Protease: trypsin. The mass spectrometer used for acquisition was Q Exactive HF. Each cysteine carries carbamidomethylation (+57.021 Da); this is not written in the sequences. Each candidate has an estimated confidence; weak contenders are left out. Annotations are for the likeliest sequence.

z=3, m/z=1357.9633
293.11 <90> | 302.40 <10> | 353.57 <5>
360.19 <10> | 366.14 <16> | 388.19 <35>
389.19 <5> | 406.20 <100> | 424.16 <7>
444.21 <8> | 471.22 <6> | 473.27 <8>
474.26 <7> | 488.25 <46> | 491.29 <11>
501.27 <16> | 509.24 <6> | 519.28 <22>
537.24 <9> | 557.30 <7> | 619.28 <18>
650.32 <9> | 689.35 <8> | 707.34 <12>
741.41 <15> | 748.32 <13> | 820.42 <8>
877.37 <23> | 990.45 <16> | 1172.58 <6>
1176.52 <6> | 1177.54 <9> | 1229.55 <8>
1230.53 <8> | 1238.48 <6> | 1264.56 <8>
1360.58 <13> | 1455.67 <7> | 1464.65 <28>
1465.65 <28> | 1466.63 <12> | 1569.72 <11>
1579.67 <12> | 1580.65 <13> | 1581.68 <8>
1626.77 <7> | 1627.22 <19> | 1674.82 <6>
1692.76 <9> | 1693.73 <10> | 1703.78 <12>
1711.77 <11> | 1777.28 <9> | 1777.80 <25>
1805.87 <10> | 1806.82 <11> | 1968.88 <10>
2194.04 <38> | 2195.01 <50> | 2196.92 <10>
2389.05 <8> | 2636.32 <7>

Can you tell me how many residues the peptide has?
A total of 35 residues.

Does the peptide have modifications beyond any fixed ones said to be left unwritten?
No modification to report.

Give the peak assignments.
b3 = 406.20, b2 = 293.11, y4 = 488.25, y18 = 2194.04, b3-H2O = 388.19, y12 = 1464.65, y12 M+1 = 1465.65, y31^2+ M+1 = 1777.80, y7 = 877.37, b4 = 519.28, y5 = 619.28, y8 = 990.45, b4-H2O = 501.27, y6 = 748.32, y11-NH3 = 1360.58, b6 = 707.34, y13 = 1579.67, y30^2+ = 1711.77, a4 = 491.29, y16 = 1968.88, y15 = 1805.87, b5 = 650.32, y14 = 1692.76, y31^2+ = 1777.28, b6-H2O = 689.35, b7 = 820.42, y9 = 1176.52, y4-NH3 = 471.22

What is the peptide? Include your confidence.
{"EYLIMGLDGATYDLEGHPQYLLDSNSWIEEMPSER": "99%"}

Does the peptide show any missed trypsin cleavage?
There are none.

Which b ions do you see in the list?
b2, b3, b4, b5, b6 and b7.